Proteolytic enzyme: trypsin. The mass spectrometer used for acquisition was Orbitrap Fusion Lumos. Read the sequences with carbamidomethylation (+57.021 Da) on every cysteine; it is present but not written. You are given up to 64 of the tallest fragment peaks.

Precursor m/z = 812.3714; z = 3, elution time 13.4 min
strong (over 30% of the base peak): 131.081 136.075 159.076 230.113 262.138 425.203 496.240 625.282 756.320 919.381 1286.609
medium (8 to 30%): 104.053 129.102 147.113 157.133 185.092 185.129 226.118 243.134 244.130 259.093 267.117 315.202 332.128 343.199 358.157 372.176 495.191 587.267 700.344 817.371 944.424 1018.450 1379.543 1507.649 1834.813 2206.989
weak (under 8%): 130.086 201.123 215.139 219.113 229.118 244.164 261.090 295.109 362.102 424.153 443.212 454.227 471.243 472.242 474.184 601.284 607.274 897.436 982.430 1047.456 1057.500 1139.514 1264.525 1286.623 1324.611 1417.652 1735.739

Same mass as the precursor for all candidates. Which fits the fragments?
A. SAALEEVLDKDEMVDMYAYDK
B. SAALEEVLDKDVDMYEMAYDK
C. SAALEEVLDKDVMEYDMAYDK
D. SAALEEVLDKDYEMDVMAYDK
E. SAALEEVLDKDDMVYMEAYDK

E: SAALEEVLDKDDMVYMEAYDK.

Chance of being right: 0.99
Annotation:
y1 147.113
y2 262.138
y3 425.203
y4 496.240
y5 625.282
y6 756.320
y7 919.381
y8 1018.450
y10 1264.525
y11 1379.543
y12 1507.649
y14 1735.739
y15 1834.813
y16++ 982.430
b2 159.076
b3 230.113
b4 343.199
b5 472.242
b6 601.284
b7 700.344
b12 1286.609
b13 1417.652
y1-H2O 129.102
y1-NH3 130.086
y2-H2O 244.130
y5-H2O 607.274
b5-H2O 454.227
a2 131.081
a4 315.202
internal-AL-CO 157.133
internal-AL 185.129
internal-EV-CO 201.123
internal-LE-CO 215.139
internal-EV 229.118
internal-LE 243.134
internal-EE 259.093
internal-ME 261.090
internal-YM-CO 267.117
internal-YM 295.109
internal-MEA 332.128
internal-DDM 362.102
internal-LEE 372.176
internal-YME 424.153
internal-ALEE 443.212
internal-LEEV 471.243
internal-DKDD 474.184
internal-YMEA 495.191
immonium M 104.053
immonium Y 136.075